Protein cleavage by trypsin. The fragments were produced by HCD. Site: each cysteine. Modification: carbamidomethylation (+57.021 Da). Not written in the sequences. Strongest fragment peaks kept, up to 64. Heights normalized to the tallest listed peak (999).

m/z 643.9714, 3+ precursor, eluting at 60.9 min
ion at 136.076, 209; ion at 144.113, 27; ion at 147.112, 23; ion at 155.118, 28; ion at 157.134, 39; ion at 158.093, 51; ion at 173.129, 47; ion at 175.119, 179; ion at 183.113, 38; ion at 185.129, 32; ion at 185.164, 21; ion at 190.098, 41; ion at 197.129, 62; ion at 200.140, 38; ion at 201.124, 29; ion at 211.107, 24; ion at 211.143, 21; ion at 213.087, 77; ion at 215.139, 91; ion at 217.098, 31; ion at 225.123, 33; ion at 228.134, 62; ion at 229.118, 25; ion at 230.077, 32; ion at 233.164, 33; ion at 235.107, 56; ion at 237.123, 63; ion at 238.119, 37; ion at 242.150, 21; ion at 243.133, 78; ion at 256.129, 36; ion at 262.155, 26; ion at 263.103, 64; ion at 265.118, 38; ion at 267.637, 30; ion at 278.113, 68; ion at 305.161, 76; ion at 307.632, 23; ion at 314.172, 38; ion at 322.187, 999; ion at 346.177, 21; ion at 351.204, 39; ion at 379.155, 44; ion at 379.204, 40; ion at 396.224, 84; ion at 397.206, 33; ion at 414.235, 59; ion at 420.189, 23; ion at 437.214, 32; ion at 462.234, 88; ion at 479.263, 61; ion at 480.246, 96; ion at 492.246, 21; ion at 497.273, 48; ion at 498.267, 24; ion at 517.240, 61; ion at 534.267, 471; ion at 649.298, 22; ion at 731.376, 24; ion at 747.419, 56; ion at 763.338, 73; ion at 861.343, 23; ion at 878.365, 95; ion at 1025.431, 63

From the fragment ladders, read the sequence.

Precursor (3+) at m/z 643.9714: neutral mass 1928.892 Da.

y ions in order from the C-terminus, measured from water plus a proton (19.018):
y1 175.119: +156.101 = R
y2 322.187: +147.068 = F
y3 437.214: +115.027 = D
y4 534.267: +97.053 = P
y5 649.298: +115.031 = D
y6 763.338: +114.040 = N
y7 878.365: +115.027 = D
y8 1025.431: +147.066 = F
Whole peptide (MH+) minus the last y ion: 904.47 = a gap (residues unknown)

The b series goes from the N-terminus, and its starting value is a proton (1.007):
b2 243.133: +242.126 = a mass that would fit E + L/I, or K + N
b3 414.235: +171.102 = K(+43.01)

Joining the ladders at b 414.235 and y 1025.431: 491.24 = a gap (residues unknown)

Putting the steps together: (242.126 Da)K(+43.01)(491.24 Da)FDNDPDFR. This is not a full sequence.

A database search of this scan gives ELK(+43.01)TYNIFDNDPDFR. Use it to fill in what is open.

EL accounts for the 242.126 gap (calc. 242.127).
TYNI accounts for the 491.24 gap (calc. 491.238).
Total: 1928.890 Da calculated, 1928.892 Da from the precursor.

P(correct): 90%
Ion assignments: 136.076 -> Y immonium, 158.093 -> y1-NH3, 175.119 -> y1, 200.140 -> internal NI-CO, 213.087 -> internal DP, 215.139 -> a2, 225.123 -> b2-H2O, 228.134 -> internal NI, 230.077 -> internal DN, 235.107 -> internal FD-CO, 237.123 -> internal TY-CO, 243.133 -> b2, 263.103 -> internal FD, 265.118 -> internal TY, 267.637 -> y4²⁺, 278.113 -> internal YN, 305.161 -> y2-NH3, 322.187 -> y2, 396.224 -> b3-H2O, 397.206 -> b3-NH3, 414.235 -> b3, 420.189 -> y3-NH3, 437.214 -> y3, 492.246 -> internal TYNI, 497.273 -> b4-H2O, 517.240 -> y4-NH3, 534.267 -> y4, 649.298 -> y5, 763.338 -> y6, 861.343 -> y7-NH3, 878.365 -> y7, 1025.431 -> y8